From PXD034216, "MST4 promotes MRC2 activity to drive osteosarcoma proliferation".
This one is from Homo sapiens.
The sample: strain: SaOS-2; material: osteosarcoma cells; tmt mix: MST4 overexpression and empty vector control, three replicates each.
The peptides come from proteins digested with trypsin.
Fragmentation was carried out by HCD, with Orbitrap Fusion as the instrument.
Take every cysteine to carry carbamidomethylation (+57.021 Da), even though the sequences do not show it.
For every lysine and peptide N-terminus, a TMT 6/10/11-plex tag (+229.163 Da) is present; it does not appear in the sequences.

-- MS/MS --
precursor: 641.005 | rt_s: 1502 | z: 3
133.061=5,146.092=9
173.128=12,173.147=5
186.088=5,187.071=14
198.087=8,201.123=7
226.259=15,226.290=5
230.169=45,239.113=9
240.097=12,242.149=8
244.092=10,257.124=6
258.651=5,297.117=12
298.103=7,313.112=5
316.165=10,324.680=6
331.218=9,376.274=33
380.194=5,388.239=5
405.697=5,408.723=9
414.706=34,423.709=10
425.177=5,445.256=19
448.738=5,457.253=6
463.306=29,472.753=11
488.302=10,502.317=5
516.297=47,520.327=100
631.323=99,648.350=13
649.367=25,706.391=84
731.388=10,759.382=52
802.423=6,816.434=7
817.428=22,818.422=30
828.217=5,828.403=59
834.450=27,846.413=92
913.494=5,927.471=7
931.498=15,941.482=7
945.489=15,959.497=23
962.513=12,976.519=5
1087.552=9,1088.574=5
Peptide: TGGADQSLQQGEGSK [firm]
Modified residues: only the fixed ones; Chemical formula: C73[13C]8H135N21[15N]2O30; Theoretical neutral mass: 1919.9954 Da; Intensity explained: 81%; Cleavages seen: 14 of 14; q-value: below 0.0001; Protein: Signal recognition particle 19 kDa protein (SRP19, P09132); Location: 122-136; Taxon: Homo sapiens; Neutral mass: 1919.993 Da; Stretches of unproven order: none
Fragment ions:
520.327,y(3)
631.323,b(5)
846.413,b(7)
706.391,y(5)
828.403,b(7)-H2O
759.382,b(6)
516.297,b(4)
230.169,tag ion
376.274,y(1)
818.422,a(7)
463.306,y(2)
834.450,y(6)
649.367,y(4)
959.497,b(8)
817.428,y(6)-NH3
445.256,b(3)
931.498,a(8)
945.489,y(7)-NH3
187.071,internal AD
962.513,y(7)
173.128,internal SL-CO
472.753,y(7)-H2O^2
244.092,internal DQ
731.388,a(6)
488.302,a(4)
1087.552,b(9)
408.723,y(6)-H2O^2
331.218,b(1)
242.149,internal LQ
201.123,internal SL
941.482,b(8)-H2O
816.434,y(6)-H2O
257.124,internal QQ
186.088,internal QG
502.317,y(3)-H2O
388.239,b(2)